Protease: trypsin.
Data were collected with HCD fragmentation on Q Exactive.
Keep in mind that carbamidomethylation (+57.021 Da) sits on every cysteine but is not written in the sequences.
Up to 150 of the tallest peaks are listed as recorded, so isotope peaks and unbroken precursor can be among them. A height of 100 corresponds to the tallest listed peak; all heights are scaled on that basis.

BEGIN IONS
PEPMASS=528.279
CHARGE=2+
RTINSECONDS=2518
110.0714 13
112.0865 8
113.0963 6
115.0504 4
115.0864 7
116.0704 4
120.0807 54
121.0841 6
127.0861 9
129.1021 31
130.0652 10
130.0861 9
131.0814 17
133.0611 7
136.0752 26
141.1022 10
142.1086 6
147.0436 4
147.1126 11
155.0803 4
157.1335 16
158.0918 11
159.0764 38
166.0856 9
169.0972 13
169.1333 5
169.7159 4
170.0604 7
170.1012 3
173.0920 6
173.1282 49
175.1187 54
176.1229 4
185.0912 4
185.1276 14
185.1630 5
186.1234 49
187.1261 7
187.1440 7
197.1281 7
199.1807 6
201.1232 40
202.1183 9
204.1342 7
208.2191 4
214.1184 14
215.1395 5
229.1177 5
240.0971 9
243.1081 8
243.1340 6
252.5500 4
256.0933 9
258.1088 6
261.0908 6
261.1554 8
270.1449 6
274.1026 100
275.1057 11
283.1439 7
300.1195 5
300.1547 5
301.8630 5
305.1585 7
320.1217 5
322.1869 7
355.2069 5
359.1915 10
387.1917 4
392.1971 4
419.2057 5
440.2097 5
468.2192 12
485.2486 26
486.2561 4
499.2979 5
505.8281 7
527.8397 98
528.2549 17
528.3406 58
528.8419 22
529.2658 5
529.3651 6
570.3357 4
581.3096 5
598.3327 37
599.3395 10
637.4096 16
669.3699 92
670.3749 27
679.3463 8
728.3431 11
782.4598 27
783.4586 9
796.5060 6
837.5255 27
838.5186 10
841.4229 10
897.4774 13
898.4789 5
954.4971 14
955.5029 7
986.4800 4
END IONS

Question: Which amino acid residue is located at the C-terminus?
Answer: Arginine (R).

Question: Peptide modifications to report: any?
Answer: None to report.

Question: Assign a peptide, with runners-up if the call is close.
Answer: TGDIAIYFR - 0.99

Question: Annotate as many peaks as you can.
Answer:
imm R-NH3 112.0865
imm F 120.0807
imm F M+1 121.0841
a2 131.0814
imm Y 136.0752
int IA-CO 157.1335
y1-NH3 158.0918
b2 159.0764
y1 175.1187
y1 M+1 176.1229
int IA 185.1276
int DI-CO 201.1232
int DI 229.1177
b3-H2O 256.0933
b3 274.1026
b3 M+1 275.1057
int DIA 300.1547
y2-NH3 305.1585
y2 322.1869
a4 359.1915
b4 387.1917
b5-H2O 440.2097
y3-NH3 468.2192
y3 485.2486
y3 M+1 486.2561
y4-NH3 581.3096
y4 598.3327
y4 M+1 599.3395
y5 669.3699
y5 M+1 670.3749
y6 782.4598
y6 M+1 783.4586
y7 897.4774
y7 M+1 898.4789
y8 954.4971
y8 M+1 955.5029